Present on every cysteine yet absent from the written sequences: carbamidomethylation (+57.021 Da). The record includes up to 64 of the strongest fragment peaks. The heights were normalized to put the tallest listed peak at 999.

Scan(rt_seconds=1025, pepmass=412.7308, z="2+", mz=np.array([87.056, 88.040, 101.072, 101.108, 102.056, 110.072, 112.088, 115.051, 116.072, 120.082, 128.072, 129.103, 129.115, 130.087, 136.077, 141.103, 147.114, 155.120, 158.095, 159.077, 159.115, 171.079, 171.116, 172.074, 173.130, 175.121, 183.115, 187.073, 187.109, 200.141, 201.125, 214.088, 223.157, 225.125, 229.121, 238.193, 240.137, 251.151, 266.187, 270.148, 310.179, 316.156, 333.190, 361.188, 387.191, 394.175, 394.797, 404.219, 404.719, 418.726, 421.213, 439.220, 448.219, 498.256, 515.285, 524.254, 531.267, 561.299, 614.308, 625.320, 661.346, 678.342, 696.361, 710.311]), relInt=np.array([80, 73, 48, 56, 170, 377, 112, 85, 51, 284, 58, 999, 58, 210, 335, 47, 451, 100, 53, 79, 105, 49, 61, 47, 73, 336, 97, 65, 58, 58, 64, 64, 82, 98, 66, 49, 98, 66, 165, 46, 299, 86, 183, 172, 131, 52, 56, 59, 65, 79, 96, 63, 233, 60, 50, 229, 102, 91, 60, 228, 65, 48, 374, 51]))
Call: KASVEYK
Estimated confidence: 0.98
Modifications: none
Chemical formula: C37H61N9O12
Precursor mass error: +3.7 ppm
Matched intensity: 46%
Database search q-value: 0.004
Species: Bombyx mori
Observed mass: 823.447 Da
Peptide ends: one end was not made by the enzyme
Peak annotations: y1-H2O 129.103 | y1 147.114 | y6 696.361 | imm. Y 136.077 | y2 310.179 | y5 625.320 | y1-NH3 130.087 | imm. E 102.056 | internal-ASVE 387.191 | b2-NH3 183.115 | y3-H2O 421.213 | y3 439.220 | b5-NH3 498.256 | precursor-NH3 2+ 404.219 | b2 200.141 | a1 101.108 | b5 515.285 | b6 678.342 | b3-NH3 270.148

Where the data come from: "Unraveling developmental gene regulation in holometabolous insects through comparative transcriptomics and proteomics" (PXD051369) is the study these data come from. Sample organism: Bombyx mori. Protease used: trypsin. Spectra from Orbitrap Exploris 480, fragmentation method HCD.